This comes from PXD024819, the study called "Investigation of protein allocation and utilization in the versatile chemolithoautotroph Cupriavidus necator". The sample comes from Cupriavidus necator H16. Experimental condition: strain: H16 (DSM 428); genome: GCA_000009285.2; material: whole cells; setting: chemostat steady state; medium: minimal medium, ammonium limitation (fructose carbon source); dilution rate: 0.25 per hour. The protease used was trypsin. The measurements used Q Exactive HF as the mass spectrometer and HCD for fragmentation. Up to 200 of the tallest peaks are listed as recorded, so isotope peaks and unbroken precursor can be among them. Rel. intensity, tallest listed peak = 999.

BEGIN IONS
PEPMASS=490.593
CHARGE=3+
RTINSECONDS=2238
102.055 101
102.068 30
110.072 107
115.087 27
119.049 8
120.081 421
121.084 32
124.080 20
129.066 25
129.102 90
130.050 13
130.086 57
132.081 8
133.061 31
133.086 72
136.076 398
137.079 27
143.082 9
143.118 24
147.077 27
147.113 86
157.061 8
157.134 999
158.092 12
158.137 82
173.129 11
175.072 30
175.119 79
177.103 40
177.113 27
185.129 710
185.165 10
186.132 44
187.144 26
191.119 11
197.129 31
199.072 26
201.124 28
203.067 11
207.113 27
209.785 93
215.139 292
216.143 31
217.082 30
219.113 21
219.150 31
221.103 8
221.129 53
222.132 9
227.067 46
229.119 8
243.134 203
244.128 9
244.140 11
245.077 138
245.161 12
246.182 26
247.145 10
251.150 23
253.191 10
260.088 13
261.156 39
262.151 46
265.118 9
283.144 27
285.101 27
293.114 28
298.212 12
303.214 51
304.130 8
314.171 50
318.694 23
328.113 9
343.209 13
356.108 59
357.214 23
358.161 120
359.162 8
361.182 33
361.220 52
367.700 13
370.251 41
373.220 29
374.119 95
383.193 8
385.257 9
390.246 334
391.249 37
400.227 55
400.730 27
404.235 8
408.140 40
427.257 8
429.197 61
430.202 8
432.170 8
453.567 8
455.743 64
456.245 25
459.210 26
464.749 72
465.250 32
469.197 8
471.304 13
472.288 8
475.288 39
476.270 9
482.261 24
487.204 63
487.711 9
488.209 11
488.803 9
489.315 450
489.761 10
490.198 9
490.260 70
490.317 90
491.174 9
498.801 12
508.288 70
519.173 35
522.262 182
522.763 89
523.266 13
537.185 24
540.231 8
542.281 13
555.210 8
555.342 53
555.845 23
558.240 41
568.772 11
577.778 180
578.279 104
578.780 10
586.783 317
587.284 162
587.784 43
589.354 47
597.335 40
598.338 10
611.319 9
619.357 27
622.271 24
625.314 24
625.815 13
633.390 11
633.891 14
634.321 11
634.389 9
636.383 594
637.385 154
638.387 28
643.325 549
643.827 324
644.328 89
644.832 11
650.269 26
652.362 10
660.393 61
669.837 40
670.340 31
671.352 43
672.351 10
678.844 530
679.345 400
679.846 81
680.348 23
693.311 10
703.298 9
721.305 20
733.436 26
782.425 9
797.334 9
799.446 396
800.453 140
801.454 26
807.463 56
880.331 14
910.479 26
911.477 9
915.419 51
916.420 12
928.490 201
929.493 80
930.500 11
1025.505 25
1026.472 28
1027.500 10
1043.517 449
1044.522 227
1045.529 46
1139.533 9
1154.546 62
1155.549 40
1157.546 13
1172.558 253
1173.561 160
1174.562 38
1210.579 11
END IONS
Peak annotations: 147.11: y1 | 303.21: y2 | 390.25: y3 | 245.16: y4^2 | 636.38: y5 | 318.69: y5^2 | 799.45: y6 | 400.23: y6^2 | 928.49: y7 | 464.75: y7^2 | 1043.52: y8 | 522.26: y8^2 | 1172.56: y9 | 586.78: y9^2 | 643.33: y10^2 | 678.84: y11^2 | 185.13: b2 | 298.21: b3 | 427.26: b4 | 542.28: b5 | 129.10: y1-18 | 130.09: y1-17 | 373.22: y3-17 | 471.30: y4-18 | 472.29: y4-17 | 619.36: y5-17 | 782.43: y6-17 | 910.48: y7-18 | 455.74: y7-18^2 | 1025.51: y8-18 | 1154.55: y9-18 | 577.78: y9-18^2 | 634.32: y10-18^2 | 669.84: y11-18^2 | 157.13: a2 | 215.14: internal-LE-28 | 217.08: internal-ED-28 | 219.15: internal-FV-28 | 227.07: internal-ED-18 | 243.13: internal-LE | 244.14: internal-SR | 245.08: internal-ED | 247.15: internal-FV | 265.12: internal-EY-28 | 293.11: internal-EY | 314.17: internal-ALE | 343.21: internal-VSR | 356.11: internal-EDE-18 | 358.16: internal-LED | 374.12: internal-EDE | 408.14: internal-DEY | 429.20: internal-ALED | 487.20: internal-LEDE | 537.19: internal-EDEY | 555.21: internal-DEYF | 102.06: imm E | 120.08: imm F | 136.08: imm Y | 121.08: imm F 13C | 137.08: imm Y 13C | 158.14: a2 13C | 186.13: b2 13C | 216.14: internal-LE-28 13C | 359.16: internal-LED 13C | 391.25: y3 13C | 400.73: y6^2 13C | 430.20: internal-ALED 13C | 456.25: y7-18^2 13C | 465.25: y7^2 13C | 488.21: internal-LEDE 13C | 522.76: y8^2 13C | 523.27: y8^2 13C2 | 578.28: y9-18^2 13C | 578.78: y9-18^2 13C2 | 587.28: y9^2 13C | 587.78: y9^2 13C2 | 637.39: y5 13C | 638.39: y5 13C2 | 643.83: y10^2 13C | 644.33: y10^2 13C2 | 644.83: y10^2 13C3 | 670.34: y11-18^2 13C | 679.35: y11^2 13C | 679.85: y11^2 13C2 | 680.35: y11^2 13C3 | 800.45: y6 13C | 801.45: y6 13C2 | 911.48: y7-18 13C | 929.49: y7 13C | 930.50: y7 13C2 | 1044.52: y8 13C | 1045.53: y8 13C2 | 1155.55: y9-18 13C | 1173.56: y9 13C | 1174.56: y9 13C2
Proposed peptide: IALEDEYFVSRK - 99%
Modifications: none; Molecular formula: C67H104N16O21; Matched intensity: 79%; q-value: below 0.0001; Protein: Citrate synthase (cisY, Q0K8G2); Location: 351-362; Species: Cupriavidus necator; Order not fixed by the main ion series: none
Probably mixed in: SSFALESIK (2+), giving 175.07: b2 | 476.27: y4 | 589.35: y5 | 660.39: y6 | 807.46: y7